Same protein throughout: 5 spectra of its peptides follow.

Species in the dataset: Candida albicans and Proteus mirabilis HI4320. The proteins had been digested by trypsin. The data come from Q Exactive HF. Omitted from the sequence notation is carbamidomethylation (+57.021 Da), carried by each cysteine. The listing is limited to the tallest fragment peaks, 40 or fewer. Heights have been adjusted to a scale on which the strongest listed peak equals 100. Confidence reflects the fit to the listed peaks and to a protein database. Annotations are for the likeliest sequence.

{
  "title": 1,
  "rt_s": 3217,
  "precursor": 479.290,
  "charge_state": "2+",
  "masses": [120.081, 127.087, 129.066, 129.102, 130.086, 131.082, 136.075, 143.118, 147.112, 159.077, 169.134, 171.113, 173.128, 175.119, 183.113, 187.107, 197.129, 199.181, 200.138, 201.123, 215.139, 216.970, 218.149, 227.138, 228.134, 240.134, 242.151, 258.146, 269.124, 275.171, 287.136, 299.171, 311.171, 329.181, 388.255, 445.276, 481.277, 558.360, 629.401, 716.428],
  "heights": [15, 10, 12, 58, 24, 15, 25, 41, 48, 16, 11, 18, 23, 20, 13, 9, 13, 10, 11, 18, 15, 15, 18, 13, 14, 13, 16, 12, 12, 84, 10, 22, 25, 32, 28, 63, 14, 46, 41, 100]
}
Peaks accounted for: y1 = 147.11, y2 = 218.15, y3 = 275.17, y4 = 388.26, y5 = 445.28, y6 = 558.36, y7 = 629.40, y8 = 716.43, b2 = 129.07, b3 = 242.15, b4 = 329.18, y1-H2O = 129.10, y1-NH3 = 130.09, y2-H2O = 200.14, y2-NH3 = 201.12, y3-NH3 = 258.15, b4-H2O = 311.17, int(SA-CO) = 131.08, int(GI-CO) = 143.12, int(SA) = 159.08, int(GI) = 171.11, int(GIG) = 228.13, int(GIGA) = 299.17
Shortlist:
1. AGISALGIGAK | confident

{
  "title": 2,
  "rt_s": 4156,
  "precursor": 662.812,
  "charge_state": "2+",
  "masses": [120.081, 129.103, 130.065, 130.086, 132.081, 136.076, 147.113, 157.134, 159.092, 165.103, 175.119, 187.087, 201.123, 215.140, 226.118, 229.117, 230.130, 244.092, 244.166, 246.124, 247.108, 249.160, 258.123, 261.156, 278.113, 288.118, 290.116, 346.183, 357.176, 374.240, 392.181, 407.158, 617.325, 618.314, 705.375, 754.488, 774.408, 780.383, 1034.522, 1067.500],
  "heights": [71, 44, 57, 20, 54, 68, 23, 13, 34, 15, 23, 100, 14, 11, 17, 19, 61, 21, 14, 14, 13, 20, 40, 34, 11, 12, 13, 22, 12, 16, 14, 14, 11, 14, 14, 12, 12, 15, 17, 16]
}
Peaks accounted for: y1 = 147.11, y2 = 261.16, y3 = 374.24, y5 = 617.33, y6 = 780.38, y9 = 1067.50, b2 = 258.12, y1-H2O = 129.10, y1-NH3 = 130.09, a2 = 230.13, int(TDA) = 288.12, int(NEL) = 357.18, int(YNE) = 407.16, imm. Y = 136.08, imm. W = 159.09
Shortlist:
1. AWTDAYNELNK | confident

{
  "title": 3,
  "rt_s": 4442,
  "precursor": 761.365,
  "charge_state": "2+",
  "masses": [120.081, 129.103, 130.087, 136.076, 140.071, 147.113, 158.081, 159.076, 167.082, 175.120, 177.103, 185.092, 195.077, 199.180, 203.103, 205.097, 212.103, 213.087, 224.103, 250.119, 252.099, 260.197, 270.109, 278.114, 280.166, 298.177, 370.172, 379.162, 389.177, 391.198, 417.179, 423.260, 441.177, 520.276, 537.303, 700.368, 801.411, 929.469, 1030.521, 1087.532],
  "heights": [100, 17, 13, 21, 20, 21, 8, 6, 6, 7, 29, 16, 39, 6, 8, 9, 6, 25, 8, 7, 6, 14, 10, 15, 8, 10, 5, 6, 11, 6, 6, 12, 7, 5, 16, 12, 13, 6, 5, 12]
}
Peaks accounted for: y1 = 147.11, y2 = 260.20, y3 = 423.26, y4 = 537.30, y5 = 700.37, y6 = 801.41, y7 = 929.47, y8 = 1030.52, y9 = 1087.53, y1-H2O = 129.10, y1-NH3 = 130.09, y4-NH3 = 520.28, b2-H2O = 213.09, b3-H2O = 270.11, b4-H2O = 417.18, a2 = 203.10, int(TG) = 159.08, int(GF-CO) = 177.10, int(GF) = 205.10, int(YN-CO) = 250.12, int(YN) = 278.11, int(TYN) = 379.16, int(NYL) = 391.20, int(YNY) = 441.18, imm. F = 120.08, imm. Y = 136.08
Shortlist:
1. ETGFGTQTYNYLK | confident

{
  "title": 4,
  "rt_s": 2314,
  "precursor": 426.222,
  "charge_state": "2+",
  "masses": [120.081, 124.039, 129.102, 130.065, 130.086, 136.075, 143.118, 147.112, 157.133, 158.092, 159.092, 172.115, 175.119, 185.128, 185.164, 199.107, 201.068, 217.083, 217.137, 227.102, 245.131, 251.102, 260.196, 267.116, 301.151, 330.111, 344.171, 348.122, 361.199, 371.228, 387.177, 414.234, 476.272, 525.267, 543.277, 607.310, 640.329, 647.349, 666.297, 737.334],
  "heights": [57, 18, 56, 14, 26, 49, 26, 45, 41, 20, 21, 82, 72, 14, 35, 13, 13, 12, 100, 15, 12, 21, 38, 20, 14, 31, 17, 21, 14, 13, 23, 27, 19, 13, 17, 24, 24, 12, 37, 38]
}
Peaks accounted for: y1 = 147.11, y2 = 260.20, y4 = 476.27, y5 = 607.31, b2 = 245.13, y1-H2O = 129.10, y1-NH3 = 130.09, y3-H2O = 371.23, a2 = 217.14, int(MSE-H2O) = 330.11, int(MSE) = 348.12
Shortlist:
1. MIMSELK | confident

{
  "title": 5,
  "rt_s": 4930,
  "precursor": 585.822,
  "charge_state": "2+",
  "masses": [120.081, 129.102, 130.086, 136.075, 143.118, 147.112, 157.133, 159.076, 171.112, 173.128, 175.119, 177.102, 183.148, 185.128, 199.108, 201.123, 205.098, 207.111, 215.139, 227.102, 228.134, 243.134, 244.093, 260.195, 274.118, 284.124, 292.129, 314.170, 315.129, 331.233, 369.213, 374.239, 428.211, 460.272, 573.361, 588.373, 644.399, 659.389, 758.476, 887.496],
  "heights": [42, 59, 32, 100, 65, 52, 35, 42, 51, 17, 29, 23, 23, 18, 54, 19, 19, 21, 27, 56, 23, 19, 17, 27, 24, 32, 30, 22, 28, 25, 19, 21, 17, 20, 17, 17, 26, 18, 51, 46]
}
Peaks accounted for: y1 = 147.11, y2 = 260.20, y3 = 374.24, y5 = 588.37, y7 = 758.48, b3 = 284.12, y1-H2O = 129.10, y1-NH3 = 130.09, a2 = 159.08
Shortlist:
1. DAPEGITLNLK | confident
Probably mixed in: VAINEAIELAK, 2+, precursor 585.84. Ions: b2 = 171.11, y3 = 331.23, y4 = 460.27, y5 = 573.36, y6 = 644.40

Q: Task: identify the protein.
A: Flagellar hook-associated protein 2 (fliD, B4EYK6, Proteus mirabilis).

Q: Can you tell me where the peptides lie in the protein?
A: AGISALGIGAK (2-12), DAPEGITLNLK (247-257), AWTDAYNELNK (288-298), MIMSELK (330-336), ETGFGTQTYNYLK (392-404).

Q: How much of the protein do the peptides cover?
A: 53 of 472 amino acid residues (11%).